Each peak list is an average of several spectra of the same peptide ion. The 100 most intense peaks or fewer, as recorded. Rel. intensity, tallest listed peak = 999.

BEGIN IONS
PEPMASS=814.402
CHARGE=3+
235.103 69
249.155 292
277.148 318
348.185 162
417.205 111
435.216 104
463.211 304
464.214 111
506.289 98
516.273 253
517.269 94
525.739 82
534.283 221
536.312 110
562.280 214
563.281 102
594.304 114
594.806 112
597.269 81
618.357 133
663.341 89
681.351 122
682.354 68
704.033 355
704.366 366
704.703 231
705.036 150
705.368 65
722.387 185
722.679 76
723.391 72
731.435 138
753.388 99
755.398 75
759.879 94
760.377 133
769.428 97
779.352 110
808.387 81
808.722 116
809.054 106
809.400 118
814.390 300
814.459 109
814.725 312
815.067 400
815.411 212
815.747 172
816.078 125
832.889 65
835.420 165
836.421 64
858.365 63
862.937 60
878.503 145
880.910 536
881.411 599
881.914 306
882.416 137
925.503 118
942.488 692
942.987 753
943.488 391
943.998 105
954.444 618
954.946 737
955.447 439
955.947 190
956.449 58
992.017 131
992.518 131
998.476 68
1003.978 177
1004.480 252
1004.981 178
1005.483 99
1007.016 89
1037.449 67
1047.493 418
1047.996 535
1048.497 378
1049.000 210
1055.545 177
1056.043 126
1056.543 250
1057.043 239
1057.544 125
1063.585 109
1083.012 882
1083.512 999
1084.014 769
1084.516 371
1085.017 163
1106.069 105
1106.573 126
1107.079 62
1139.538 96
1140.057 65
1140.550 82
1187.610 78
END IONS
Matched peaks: 536.312: y4, 998.476: y8, 880.910: y15^2, 954.444: y16^2, 1003.978: y17^2, 1047.493: y18^2, 1083.012: y19^2, 1139.538: y20^2, 277.148: b2, 348.185: b3, 435.216: b4, 534.283: b5, 681.351: b6, 835.420: b8, 417.205: b4-H2O, 516.273: b5-H2O, 663.341: b6-H2O, 249.155: a2, 506.289: a5, 808.387: p-H2O^3, 814.390: p^3, 463.211: internal SDLF, 464.214: internal SDLF+i, 517.269: b5-H2O+i, 682.354: b6+i, 808.722: p-H2O^3+i, 809.054: p-H2O^3+2i, 809.400: p-H2O^3+3i, 814.725: p^3+i, 815.067: p^3+2i, 815.411: p^3+3i, 836.421: b8+i, 881.411: y15^2+i, 881.914: y15^2+2i, 882.416: y15^2+3i, 954.946: y16^2+i, 955.447: y16^2+2i, 955.947: y16^2+3i, 1004.480: y17^2+i, 1004.981: y17^2+2i, 1005.483: y17^2+3i, 1047.996: y18^2+i, 1048.497: y18^2+2i, 1049.000: y18^2+3i, 1083.512: y19^2+i, 1084.014: y19^2+2i, 1084.516: y19^2+3i, 1140.057: y20^2+i, 1140.550: y20^2+2i
First choice: YLASVFPGVADHWYPSDLFTR
Estimated confidence: 0.90
Modified residues: none | Monoisotopic mass: 2440.1852 Da | Order not fixed by the main ion series: P7-G8, V9-W13, Y14-D17, L18-R21

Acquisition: Sample origin: Zea mays. Fragmented by CID.